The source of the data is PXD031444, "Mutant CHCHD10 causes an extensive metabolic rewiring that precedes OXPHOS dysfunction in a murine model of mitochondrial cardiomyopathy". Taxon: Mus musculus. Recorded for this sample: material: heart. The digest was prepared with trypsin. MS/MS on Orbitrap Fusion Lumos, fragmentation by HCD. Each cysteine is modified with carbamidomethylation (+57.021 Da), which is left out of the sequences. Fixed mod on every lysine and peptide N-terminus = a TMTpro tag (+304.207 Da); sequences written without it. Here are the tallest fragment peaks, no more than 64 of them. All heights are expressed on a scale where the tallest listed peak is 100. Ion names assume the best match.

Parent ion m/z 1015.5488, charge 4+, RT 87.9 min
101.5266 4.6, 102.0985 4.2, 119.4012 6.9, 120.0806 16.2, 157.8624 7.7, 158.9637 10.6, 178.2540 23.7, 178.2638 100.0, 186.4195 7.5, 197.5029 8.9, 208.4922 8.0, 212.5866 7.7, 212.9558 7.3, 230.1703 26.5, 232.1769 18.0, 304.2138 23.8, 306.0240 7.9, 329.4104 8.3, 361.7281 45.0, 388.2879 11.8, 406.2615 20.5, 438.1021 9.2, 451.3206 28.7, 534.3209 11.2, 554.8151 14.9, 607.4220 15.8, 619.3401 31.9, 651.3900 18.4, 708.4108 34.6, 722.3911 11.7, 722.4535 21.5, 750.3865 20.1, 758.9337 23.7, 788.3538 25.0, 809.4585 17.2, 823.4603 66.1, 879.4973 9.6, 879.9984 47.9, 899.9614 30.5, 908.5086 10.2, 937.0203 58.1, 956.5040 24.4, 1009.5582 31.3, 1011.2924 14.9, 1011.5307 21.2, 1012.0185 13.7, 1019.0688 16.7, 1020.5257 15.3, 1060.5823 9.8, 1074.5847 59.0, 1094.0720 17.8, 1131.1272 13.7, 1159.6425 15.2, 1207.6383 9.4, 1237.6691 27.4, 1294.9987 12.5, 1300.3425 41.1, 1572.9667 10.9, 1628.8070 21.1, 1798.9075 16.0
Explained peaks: 451.3206 = y1 | 607.4220 = y2 | 304.2138 = y2(2+) | 722.4535 = y3 | 361.7281 = y3(2+) | 908.5086 = y5 | 1009.5582 = y6 | 554.8151 = y7(2+) | 1237.6691 = y8 | 619.3401 = y8(2+) | 750.3865 = y10(2+) | 1628.8070 = y11 | 1798.9075 = y13 | 899.9614 = y13(2+) | 956.5040 = y14(2+) | 1020.5257 = y15(2+) | 1094.0720 = y16(2+) | 1207.6383 = y18(2+) | 406.2615 = b1 | 534.3209 = b2 | 651.3900 = b6(2+) | 708.4108 = b7(2+) | 758.9337 = b8(2+) | 823.4603 = b9(2+) | 879.9984 = b10(2+) | 937.0203 = b11(2+) | 1074.5847 = b13(2+) | 1131.1272 = b14(2+) | 1159.6425 = b15(2+) | 1011.5307 = y15-H2O(2+) | 1012.0185 = y15-NH3(2+) | 1011.2924 = p-NH3(4+) | 120.0806 = immonium F
Call: TQSTFKNTEINFQLGIEFDEVTADDRK, 99%
PTMs: only the fixed ones | Molecular formula: C161[13C]21H287N39[15N]6O58 | Calculated mass: 4058.1418 Da | Precursor error: +6.0 ppm | Share of listed intensity explained: 66% | Cleavages seen: 21 of 26 | From protein: Fatty acid-binding protein, heart (Fabp3, P11404) | Position in protein: 54-80 | Protein's organism: Mus musculus | Measured neutral mass: 4058.166 Da